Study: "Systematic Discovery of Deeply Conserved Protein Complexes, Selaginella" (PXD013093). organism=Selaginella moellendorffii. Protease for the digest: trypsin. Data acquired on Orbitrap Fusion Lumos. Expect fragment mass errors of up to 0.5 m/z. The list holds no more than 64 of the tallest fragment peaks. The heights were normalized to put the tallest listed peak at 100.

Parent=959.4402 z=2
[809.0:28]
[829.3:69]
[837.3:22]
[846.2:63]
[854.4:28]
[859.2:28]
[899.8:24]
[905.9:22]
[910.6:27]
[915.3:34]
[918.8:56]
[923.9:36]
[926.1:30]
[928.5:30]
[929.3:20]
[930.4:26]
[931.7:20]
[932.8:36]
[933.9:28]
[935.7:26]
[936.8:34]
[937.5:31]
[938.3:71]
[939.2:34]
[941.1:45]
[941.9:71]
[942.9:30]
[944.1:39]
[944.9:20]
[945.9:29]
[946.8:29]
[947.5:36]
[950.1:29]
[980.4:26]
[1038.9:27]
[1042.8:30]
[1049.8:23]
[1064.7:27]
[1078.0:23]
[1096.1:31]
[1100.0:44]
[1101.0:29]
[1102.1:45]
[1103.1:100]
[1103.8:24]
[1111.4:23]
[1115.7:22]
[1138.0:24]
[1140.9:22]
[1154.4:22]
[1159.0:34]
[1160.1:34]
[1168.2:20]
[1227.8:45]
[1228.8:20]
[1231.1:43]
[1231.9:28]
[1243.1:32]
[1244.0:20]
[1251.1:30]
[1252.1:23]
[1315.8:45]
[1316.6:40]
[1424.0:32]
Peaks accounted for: -
Sequences that fit: not identified
Precursor neutral mass: 1916.866 Da